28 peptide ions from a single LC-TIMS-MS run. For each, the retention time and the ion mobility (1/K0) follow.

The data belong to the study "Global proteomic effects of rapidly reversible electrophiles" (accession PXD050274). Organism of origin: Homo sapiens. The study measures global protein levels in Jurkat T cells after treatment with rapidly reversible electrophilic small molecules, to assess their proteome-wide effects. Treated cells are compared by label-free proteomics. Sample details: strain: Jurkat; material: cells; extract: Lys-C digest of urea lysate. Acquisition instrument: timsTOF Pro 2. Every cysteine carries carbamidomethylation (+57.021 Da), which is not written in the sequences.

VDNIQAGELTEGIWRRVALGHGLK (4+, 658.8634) RT 39.3 min; 1/K0 = 0.885
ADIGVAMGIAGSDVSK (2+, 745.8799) RT 33.4 min; 1/K0 = 0.990
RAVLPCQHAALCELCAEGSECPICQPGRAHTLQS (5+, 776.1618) RT 30.4 min; 1/K0 = 0.975
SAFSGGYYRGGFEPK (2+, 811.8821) RT 27.7 min; 1/K0 = 1.046
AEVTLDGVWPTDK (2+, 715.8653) RT 36.7 min; 1/K0 = 0.970
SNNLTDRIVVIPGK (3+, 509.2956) RT 31.0 min; 1/K0 = 0.791
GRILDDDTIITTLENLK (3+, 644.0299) RT 45.5 min; 1/K0 = 0.895
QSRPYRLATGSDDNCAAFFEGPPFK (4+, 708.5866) RT 34.8 min; 1/K0 = 0.930
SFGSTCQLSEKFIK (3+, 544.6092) RT 30.6 min; 1/K0 = 0.827
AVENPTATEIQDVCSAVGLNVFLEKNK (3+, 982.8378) RT 44.5 min; 1/K0 = 1.146
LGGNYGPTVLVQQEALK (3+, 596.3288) RT 35.6 min; 1/K0 = 0.866
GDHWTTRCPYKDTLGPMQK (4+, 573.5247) RT 24.2 min; 1/K0 = 0.817
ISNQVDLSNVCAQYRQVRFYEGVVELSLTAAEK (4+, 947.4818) RT 47.1 min; 1/K0 = 0.963
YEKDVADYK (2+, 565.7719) RT 17.4 min; 1/K0 = 0.841
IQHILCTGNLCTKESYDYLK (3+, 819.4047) RT 30.6 min; 1/K0 = 0.951
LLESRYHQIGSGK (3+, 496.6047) RT 19.3 min; 1/K0 = 0.748
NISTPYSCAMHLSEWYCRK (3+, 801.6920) RT 35.4 min; 1/K0 = 0.967
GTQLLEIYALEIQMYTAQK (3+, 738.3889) RT 51.0 min; 1/K0 = 0.926
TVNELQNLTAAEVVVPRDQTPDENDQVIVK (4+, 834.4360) RT 38.0 min; 1/K0 = 0.980
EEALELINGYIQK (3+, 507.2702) RT 40.4 min; 1/K0 = 0.799
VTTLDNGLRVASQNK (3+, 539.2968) RT 24.7 min; 1/K0 = 0.808
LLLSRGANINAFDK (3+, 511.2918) RT 31.3 min; 1/K0 = 0.797
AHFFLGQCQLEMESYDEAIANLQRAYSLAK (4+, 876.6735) RT 47.6 min; 1/K0 = 1.011
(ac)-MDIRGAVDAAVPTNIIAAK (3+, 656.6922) RT 43.0 min; 1/K0 = 0.908
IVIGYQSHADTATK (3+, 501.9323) RT 22.6 min; 1/K0 = 0.776
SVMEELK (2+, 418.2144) RT 24.7 min; 1/K0 = 0.747
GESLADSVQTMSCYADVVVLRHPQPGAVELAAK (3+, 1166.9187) RT 43.3 min; 1/K0 = 1.197
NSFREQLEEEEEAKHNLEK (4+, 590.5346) RT 25.2 min; 1/K0 = 0.796